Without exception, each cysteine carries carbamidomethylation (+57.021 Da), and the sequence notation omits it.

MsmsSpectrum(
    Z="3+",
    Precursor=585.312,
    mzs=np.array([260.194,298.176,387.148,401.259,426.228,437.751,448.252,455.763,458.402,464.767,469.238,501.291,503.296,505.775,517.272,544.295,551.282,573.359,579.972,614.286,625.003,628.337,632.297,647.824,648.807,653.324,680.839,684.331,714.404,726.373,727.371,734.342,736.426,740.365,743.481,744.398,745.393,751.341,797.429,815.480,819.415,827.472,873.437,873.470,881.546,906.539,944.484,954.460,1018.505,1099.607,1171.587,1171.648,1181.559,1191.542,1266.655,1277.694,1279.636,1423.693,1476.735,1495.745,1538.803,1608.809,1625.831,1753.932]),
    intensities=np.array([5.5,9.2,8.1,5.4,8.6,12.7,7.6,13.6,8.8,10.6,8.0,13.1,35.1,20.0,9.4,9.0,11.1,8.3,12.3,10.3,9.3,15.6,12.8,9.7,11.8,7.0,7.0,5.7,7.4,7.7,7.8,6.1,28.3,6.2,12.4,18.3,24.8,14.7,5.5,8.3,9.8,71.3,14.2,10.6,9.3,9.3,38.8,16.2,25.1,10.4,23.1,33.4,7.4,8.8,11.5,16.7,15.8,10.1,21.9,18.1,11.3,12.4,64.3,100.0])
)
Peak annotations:
- 260.194: y2+
- 573.359: y5+
- 736.426: y6+
- 873.470: y7+
- 505.775: y8++
- 1538.803: y13+
- 1625.831: y14+
- 744.398: b7+
- 1018.505: b9+
- 1181.559: b10+
- 647.824: b11++
- 1423.693: b12+
- 1277.694: y11-H2O+
- 1608.809: y14-NH3+
- 614.286: b6-NH3+
- 726.373: b7-H2O+
- 727.371: b7-NH3+
- 1476.735: b13-H2O+
Suggested sequence: KSENTAIHHYLEALK 0.99
Modified residues: none
Calculated mass: 1752.9159 Da
Cleavages seen: 9 of 14
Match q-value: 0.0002
Stretches of unproven order: E3-I7, L14-K15

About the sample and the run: Derived from Homo sapiens. Digestion was done with trypsin. These spectra were measured on timsTOF Pro. The peak lists were processed by MaxQuant, which moves fragments of known charge to their 1+ m/z.